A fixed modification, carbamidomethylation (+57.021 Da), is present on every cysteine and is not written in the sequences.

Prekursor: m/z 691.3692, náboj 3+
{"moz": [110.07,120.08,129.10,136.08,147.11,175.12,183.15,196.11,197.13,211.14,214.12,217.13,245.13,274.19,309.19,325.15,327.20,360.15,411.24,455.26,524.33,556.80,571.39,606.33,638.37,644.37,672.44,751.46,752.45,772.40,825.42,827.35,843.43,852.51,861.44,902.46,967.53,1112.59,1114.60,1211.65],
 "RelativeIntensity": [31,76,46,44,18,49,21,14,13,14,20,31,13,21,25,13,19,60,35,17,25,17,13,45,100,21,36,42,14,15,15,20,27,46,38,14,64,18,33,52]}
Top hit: [+27.9949]-GKLQTFSAPFDTINLHVR [0.90]
Calculated monoisotopic mass: 2071.0851 Da
Explained intensity: 73%
Cleavages seen: 13 of 17
Source protein: Sucrase-isomaltase, intestinal (Sis, F8VQM5)
Position in protein: 1660-1677
Protein's organism: Mus musculus
Precursor neutral mass: 2071.086 Da
Order taken from the database: G1-K2, T5-A8
Labelled peaks:
  110.07 H immonium
  120.08 F immonium
  175.12 y1
  196.11 b2-H2O
  214.12 b2
  217.13 int. PF-CO
  245.13 int. PF
  274.19 y2
  309.19 b3-H2O
  327.20 b3
  360.15 int. PFD
  411.24 y3
  455.26 b4
  524.33 y4
  606.33 y10++
  638.37 y5
  751.46 y6
  772.40 b7-H2O
  843.43 b8-H2O
  852.51 y7
  861.44 b8
  967.53 y8
  1114.60 y9
  1211.65 y10

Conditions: The sample was sourced from Mus musculus. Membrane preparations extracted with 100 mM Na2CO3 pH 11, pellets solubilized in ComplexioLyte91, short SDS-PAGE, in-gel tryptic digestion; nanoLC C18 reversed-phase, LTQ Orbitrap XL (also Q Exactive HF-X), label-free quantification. Digestion of the proteins employed trypsin.